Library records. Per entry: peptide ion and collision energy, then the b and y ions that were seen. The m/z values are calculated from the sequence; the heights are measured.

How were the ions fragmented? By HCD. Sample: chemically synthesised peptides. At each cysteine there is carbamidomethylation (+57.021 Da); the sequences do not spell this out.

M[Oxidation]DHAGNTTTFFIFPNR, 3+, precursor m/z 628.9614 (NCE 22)
267.145	9	y4^2
372.142	5	b7^2
386.215	49	y3
397.221	12	y6^2
470.756	12	y7^2
533.283	100	y4
546.724	19	b10^2
620.259	33	b11^2
646.367	81	y5
676.801	19	b12^2
743.278	5	b7
750.335	7	b13^2
793.436	79	y6
844.325	12	b8
940.504	33	y7
945.373	26	b9
1041.552	16	y8
1092.442	35	b10
1239.510	16	b11

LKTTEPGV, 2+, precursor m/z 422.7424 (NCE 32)
118.086	25	y1
175.108	21	y2
242.186	16	b2
272.160	100	y3
287.166	2	b5^2
335.692	2	b6^2
343.234	6	b3
401.203	2	y4
444.282	2	b4
573.324	19	b5
727.398	9	b7
731.393	12	y7

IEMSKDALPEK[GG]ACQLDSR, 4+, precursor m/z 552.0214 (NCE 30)
175.119	3	y1
243.134	24	b2
262.151	38	y2
377.178	19	y3
388.186	5	b7^2
389.679	3	y6^2
425.198	1	y7^2
439.879	3	y10^3
444.728	1	b8^2
490.262	16	y4
546.267	10	y8^2
582.293	1	y14^3
589.301	1	b5
610.788	3	y9^2
618.321	22	y5
654.984	8	y16^3
659.314	100	y10^2
697.998	3	y17^3
704.328	4	b6
715.856	3	y11^2
775.365	28	b7
778.351	17	y6
808.888	1	y13^2
849.388	19	y7
872.936	1	y14^2
888.450	8	b8
916.452	4	y15^2
1091.526	6	y8
1220.569	2	y9
1317.622	1	y10

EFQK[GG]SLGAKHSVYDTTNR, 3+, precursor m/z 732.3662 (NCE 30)
175.119	9	y1
277.118	10	b2
289.162	4	y2
385.177	4	y6^2
405.177	5	b3
491.257	40	y4
546.757	52	y9^2
606.284	19	y5
610.805	13	y10^2
646.323	15	y11^2
674.834	48	y12^2
731.376	36	y13^2
769.348	67	y6
774.892	100	y14^2
868.416	38	y7
895.961	73	y15^2
955.448	82	y8
959.990	24	y16^2
1092.507	31	y9
1348.660	7	y12

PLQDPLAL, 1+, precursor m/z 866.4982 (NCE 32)
203.139	3	y2
211.144	41	b2
316.223	3	y3
339.203	31	b3
413.276	34	y4
454.230	100	b4
528.303	6	y5
551.282	8	b5
656.361	2	y6
664.366	11	b6
735.404	21	b7